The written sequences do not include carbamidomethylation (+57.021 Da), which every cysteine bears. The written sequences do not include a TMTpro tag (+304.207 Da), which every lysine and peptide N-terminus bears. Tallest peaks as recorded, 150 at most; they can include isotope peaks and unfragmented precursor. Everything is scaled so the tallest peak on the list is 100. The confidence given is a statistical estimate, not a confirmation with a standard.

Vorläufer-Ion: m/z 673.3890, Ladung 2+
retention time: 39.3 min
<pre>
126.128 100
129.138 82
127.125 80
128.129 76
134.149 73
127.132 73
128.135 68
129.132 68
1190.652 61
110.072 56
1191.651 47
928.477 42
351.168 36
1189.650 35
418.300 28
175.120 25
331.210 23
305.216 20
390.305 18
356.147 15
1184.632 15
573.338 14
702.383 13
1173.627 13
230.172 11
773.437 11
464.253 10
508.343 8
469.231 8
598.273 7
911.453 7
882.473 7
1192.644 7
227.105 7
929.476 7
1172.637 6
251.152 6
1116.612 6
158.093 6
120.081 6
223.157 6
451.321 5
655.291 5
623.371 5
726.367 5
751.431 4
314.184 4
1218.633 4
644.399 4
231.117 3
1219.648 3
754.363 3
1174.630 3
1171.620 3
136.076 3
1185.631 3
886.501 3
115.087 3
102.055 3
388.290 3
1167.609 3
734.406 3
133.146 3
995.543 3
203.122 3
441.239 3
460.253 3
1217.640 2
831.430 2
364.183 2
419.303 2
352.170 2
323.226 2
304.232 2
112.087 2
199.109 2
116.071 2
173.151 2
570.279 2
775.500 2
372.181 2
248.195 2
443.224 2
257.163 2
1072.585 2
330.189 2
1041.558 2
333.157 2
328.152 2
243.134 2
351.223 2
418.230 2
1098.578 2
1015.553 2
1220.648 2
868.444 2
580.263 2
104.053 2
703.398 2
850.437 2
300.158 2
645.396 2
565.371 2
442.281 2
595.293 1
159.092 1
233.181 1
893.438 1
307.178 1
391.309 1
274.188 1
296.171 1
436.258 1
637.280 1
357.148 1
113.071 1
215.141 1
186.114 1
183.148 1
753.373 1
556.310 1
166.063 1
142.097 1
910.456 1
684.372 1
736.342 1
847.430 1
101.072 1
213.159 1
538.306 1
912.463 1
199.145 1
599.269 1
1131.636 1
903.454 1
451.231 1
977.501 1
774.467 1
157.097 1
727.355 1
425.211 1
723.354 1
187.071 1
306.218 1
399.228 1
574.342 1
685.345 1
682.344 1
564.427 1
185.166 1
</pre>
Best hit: IPEELEGVR
Match confidence: very strong, 99%
PTMs: only the fixed ones | Formula: C53[13C]7H101N13[15N]2O19 | Theoretical neutral mass: 1344.7574 Da | Mass error: +4.5 ppm | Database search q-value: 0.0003 | Organism: Mus musculus
Explained peaks:
ion	m/z
y1	175.120
y2	274.188
y3	331.210
y4	460.253
y5	573.338
y6	702.383
y7	831.430
y8	928.477
b1	418.300
b3	644.399
b4	773.437
b7	1072.585
y1-NH3	158.093
y2-NH3	257.163
y3-NH3	314.184
y4-NH3	443.224
y5-NH3	556.310
y6-H2O	684.372
y8-NH3	911.453
a1	390.305
internal-LEG	300.158
internal-PEE	356.147
internal-EEL	372.181
internal-LEGV	399.228
internal-PEEL	469.231
internal-PEELE	598.273
internal-PEELEG	655.291
E immonium	102.055
R-NH3 immonium	112.087
cleaved tag	305.216
reporter	126.128
reporter	127.125
reporter	127.132
reporter	128.129
reporter	128.135
reporter	129.132
reporter	129.138
reporter	133.146
reporter	134.149
cleaved tag 13C	306.218
internal-PEE 13C	357.148
a1 13C	391.309
b1 13C	419.303
y5 13C	574.342
y8-NH3 13C	912.463
y8 13C	929.476

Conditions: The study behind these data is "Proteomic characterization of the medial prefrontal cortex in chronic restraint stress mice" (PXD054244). Species sampled: Mus musculus. Sample conditions: material: medial prefrontal cortex. The proteins underwent trypsin digestion. The experiment used Orbitrap Fusion Lumos as its mass spectrometer.